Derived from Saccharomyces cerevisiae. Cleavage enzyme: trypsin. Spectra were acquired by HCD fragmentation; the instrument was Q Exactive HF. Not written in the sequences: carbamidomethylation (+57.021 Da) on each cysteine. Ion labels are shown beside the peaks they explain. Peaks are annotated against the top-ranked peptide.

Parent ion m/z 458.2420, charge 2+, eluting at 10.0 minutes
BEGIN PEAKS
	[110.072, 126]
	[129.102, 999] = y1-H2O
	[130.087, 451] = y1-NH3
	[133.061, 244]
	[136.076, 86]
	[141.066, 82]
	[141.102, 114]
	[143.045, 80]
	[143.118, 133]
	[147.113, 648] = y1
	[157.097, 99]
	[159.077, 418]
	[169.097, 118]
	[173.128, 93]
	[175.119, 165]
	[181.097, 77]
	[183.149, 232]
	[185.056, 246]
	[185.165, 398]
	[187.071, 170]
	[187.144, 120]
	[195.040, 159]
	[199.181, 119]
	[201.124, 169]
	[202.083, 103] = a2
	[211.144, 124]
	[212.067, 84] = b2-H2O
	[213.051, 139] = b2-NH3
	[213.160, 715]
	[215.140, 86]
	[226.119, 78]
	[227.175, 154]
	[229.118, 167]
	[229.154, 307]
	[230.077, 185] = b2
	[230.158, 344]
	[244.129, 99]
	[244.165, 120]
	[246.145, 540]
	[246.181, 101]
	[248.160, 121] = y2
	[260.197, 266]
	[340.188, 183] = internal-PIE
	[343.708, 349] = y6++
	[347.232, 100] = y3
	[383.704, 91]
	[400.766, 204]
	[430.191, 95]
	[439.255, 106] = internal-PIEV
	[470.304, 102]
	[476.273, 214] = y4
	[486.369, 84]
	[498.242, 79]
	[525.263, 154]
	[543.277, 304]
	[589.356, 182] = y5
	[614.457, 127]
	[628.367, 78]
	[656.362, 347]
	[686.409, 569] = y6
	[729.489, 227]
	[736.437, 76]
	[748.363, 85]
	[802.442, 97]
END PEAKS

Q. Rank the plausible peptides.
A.
1. DNPIEVTK - 99%

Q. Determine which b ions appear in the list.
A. b2.